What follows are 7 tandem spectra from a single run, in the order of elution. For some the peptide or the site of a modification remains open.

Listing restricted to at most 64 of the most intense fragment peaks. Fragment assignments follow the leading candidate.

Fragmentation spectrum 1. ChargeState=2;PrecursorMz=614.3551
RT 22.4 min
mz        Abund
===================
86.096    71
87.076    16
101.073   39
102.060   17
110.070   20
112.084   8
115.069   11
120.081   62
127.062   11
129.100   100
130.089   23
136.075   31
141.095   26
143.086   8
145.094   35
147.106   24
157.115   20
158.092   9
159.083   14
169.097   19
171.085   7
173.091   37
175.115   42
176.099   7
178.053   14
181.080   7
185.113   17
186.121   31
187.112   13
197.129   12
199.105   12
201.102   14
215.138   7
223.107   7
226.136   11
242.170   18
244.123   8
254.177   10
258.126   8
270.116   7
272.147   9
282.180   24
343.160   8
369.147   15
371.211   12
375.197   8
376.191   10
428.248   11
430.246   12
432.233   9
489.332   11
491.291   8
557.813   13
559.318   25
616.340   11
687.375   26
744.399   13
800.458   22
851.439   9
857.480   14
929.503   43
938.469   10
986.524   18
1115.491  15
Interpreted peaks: 375.197 [y3 +AER], 559.318 [y5 +AI], 687.375 [y6 +Q], 800.458 [y7 +L], 929.503 [y8 +E], 557.813 [y9++ +K[Carbamidomethyl]], 428.248 [b3 +LK[Carbamidomethyl]E], 158.092 [y1-NH3], 282.180 [b2-NH3], 86.096 [L/I immonium]
Suggested sequence: LK[Carbamidomethyl]ELQAIAER
ID confidence: likely
Not ruled out: [Carbamidomethyl]-LKELQAIAER, unlikely
Localization is not certain.

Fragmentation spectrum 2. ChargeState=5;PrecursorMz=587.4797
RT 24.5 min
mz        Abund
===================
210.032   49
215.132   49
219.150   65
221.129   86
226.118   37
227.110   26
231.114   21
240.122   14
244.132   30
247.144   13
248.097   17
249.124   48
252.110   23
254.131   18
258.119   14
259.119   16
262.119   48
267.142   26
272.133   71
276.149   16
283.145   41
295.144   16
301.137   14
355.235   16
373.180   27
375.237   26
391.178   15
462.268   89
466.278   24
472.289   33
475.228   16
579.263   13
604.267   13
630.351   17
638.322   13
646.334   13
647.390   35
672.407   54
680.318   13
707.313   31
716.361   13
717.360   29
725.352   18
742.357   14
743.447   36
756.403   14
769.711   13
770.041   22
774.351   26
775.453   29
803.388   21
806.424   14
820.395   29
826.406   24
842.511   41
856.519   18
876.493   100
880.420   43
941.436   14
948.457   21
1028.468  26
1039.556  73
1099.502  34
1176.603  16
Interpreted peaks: 466.278 [y3 +YRK], 638.322 [y5 +GD], 725.352 [y6 +S], 826.406 [y7 +T], 941.436 [y8 +D], 1028.468 [y9 +S], 1099.502 [y10 +A]
Suggested sequence: QMFTQMYQKTLSTMIASDTSGDYRK at M+2
ID confidence: likely
Not ruled out: Q[Deamidated]MFTQMYQKTLSTMIASDTSGDYRK at M+1, unlikely; QMFTQ[Deamidated]MYQKTLSTMIASDTSGDYRK at M+1, unlikely; QMFTQMYQ[Deamidated]KTLSTMIASDTSGDYRK at M+1, unlikely
Either deamidation, or the instrument picked a heavier isotope.

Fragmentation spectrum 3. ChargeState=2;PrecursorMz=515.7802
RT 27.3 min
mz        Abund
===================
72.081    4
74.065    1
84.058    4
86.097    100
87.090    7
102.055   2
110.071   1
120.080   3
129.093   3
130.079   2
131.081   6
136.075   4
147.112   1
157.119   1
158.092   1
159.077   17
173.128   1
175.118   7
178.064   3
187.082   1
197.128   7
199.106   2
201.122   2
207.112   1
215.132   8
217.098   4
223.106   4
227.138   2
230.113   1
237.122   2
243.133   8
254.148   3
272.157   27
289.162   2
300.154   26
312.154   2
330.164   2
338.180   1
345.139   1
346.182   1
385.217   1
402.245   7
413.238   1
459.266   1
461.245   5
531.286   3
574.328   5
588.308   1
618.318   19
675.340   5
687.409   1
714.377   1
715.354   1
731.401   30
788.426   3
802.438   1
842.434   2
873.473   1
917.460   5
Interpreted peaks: 175.118 [y1 +R], 289.162 [y2 +N], 402.245 [y3 +L], 531.286 [y4 +E], 618.318 [y5 +S], 731.401 [y6 +I], 917.460 [y7 +E[Carbamidomethyl]], 300.154 [b2 +IE[Carbamidomethyl]], 413.238 [b3 +I], 158.092 [y1-NH3], 385.217 [y3-NH3], 714.377 [y6-NH3], 272.157 [a2], 173.128 [internal IS-CO], 201.122 [internal IS], 243.133 [internal EL], 312.154 [internal ISE-H2O], 330.164 [internal ISE], 86.097 [L/I immonium], 102.055 [E immonium]
Suggested sequence: IE[Carbamidomethyl]ISELNR
ID confidence: possible
Not ruled out: [Carbamidomethyl]-IEISELNR, unlikely
Localization is not certain.

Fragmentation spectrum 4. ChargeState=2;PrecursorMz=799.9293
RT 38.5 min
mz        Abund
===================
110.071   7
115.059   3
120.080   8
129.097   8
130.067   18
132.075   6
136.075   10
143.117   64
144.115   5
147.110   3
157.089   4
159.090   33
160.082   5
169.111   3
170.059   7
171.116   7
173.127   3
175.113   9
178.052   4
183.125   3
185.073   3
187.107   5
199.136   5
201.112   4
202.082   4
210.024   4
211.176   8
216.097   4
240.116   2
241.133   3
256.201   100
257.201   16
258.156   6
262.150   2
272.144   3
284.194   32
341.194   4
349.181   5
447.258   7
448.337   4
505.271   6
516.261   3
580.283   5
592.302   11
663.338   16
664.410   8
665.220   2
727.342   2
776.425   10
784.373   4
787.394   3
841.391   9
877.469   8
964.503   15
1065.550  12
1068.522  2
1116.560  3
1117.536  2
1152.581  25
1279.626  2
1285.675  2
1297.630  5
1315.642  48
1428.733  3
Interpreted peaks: none made
Suggested sequence: none found

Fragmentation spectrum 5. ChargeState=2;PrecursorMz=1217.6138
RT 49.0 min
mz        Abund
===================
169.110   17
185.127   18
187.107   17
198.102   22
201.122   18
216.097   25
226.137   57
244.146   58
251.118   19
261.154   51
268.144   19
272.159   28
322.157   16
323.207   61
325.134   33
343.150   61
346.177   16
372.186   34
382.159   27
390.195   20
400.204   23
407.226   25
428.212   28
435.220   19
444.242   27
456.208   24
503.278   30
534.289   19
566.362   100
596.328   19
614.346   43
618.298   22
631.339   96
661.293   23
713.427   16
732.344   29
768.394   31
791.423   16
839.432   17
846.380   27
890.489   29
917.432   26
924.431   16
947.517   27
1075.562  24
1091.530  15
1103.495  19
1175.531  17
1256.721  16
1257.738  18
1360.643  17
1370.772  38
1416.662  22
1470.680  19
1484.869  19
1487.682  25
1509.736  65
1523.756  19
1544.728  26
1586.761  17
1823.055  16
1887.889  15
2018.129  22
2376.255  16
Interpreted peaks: 261.154 [y2 +NK], 390.195 [y3 +E], 503.278 [y4 +L], 618.298 [y5 +D], 732.344 [y6 +N], 846.380 [y7 +N], 917.432 [y8 +A], 1103.495 [y9 +E[Carbamidomethyl]], 1416.662 [y12 +ALE], 1544.728 [y13 +Q], 185.127 [b2 +LA], 272.159 [b3 +S], 435.220 [b4 +Y], 791.423 [b7 +LDK], 890.489 [b8 +V], 372.186 [y3-H2O], 407.226 [a4]
Suggested sequence: LASYLDKVQALEE[Carbamidomethyl]ANNDLENK
ID confidence: possible
Not ruled out: LASYLD[Carbamidomethyl]KVQALEEANNDLENK, unlikely; LASYLDK[Carbamidomethyl]VQALEEANNDLENK, unlikely
Localization is not certain.

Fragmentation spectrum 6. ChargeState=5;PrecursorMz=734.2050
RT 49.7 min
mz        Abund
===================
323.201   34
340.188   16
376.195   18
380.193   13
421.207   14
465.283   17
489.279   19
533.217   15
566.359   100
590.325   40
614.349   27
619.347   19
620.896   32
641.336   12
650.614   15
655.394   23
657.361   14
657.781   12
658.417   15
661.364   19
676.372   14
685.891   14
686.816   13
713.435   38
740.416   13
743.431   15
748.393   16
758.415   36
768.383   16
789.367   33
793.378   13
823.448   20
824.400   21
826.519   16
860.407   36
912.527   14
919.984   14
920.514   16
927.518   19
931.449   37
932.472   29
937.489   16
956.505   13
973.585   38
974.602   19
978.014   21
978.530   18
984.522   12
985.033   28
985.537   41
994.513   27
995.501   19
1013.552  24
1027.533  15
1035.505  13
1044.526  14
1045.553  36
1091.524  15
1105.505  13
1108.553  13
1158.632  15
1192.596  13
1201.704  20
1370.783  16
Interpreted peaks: 566.359 [y5], 713.435 [y6 +F], 826.519 [y7 +I], 973.585 [y8 +F], 340.188 [b3 +IEP], 1370.783 [b13], 685.891 [b13++]
Suggested sequence: IEPRIPKPSTPPGSSC[Carbamidomethyl]PPGNILGGPSVFIFPPKPK at M+1
ID confidence: possible
Not ruled out: IEPRIPKPSTPPGSSC[Carbamidomethyl]PPGN[Deamidated]ILGGPSVFIFPPKPK, unlikely
Either deamidation, or the instrument picked a heavier isotope.

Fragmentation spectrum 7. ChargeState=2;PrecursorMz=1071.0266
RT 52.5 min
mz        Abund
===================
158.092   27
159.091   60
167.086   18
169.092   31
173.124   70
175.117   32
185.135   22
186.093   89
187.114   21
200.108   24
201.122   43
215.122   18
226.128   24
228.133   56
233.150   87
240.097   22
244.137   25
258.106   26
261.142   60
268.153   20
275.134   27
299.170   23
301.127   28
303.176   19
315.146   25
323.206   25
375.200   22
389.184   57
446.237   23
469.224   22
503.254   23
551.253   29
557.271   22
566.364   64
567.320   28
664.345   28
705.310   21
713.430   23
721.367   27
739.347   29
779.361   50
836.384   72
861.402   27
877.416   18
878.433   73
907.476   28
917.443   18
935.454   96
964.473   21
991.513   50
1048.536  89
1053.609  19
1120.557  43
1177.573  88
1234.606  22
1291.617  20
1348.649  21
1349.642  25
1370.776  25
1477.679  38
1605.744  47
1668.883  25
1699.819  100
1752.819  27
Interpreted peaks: 964.473 [y9], 739.347 [y14++], 551.253 [b5], 664.345 [b6 +I], 779.361 [b7 +D], 878.433 [b8 +V], 991.513 [b9 +L], 1120.557 [b10 +E], 1177.573 [b11 +G], 1234.606 [b12 +G], 1291.617 [b13 +G], 861.402 [b8-NH3]
Suggested sequence: LGEHNIDVLEGGGQFIDAEK
ID confidence: possible

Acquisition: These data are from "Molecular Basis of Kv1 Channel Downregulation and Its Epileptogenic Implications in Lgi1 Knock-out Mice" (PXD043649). Species sampled: Mus musculus. Experimental condition: extract: anti-Kv1.2 immunoprecipitate (CHAPS-solubilised). Protease: trypsin. Mass spectrometer: Q Exactive.